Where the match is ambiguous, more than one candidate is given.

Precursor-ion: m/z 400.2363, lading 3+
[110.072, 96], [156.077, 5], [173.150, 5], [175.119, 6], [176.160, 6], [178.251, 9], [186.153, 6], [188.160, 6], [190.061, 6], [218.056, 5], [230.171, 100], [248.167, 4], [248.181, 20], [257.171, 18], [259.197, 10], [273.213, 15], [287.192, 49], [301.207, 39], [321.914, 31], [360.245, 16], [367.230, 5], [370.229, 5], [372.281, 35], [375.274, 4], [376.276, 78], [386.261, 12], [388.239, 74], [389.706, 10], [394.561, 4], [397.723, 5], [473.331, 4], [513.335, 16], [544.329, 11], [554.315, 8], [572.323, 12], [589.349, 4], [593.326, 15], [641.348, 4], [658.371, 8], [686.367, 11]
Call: (tmt)-ASPSNHK(tmt) (prob. 0.98)
Modified residues: a TMT 6/10/11-plex tag on the N-terminus and a TMT 6/10/11-plex tag on K7
Formula: C46[13C]8H89N13[15N]2O15
Theoretical neutral mass: 1197.6872 Da
Precursor mass error: -0.1 ppm
Matched intensity: 66%
Bonds covered: 5 of 6
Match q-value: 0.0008
Order taken from the database: P3-S4
Fragment matches: {"110.072": "imm. H", "230.171": "cleaved tag", "257.171": "y_2++", "273.213": "a_1", "301.207": "b_1", "360.245": "a_2", "370.229": "b_2-H2O", "376.276": "y_1", "388.239": "b_2", "394.561": "precursor-NH3+++", "397.723": "y_5-NH3++", "513.335": "y_2", "544.329": "a_4", "554.315": "b_4-H2O", "572.323": "b_4", "658.371": "a_5", "686.367": "b_5"}

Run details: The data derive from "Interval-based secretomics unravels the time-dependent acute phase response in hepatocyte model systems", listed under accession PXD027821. The sample analysed here came from Homo sapiens. Sample conditions: material: secretome (cell culture supernatant). Proteolytic enzyme: trypsin. Instrument of acquisition: Q Exactive.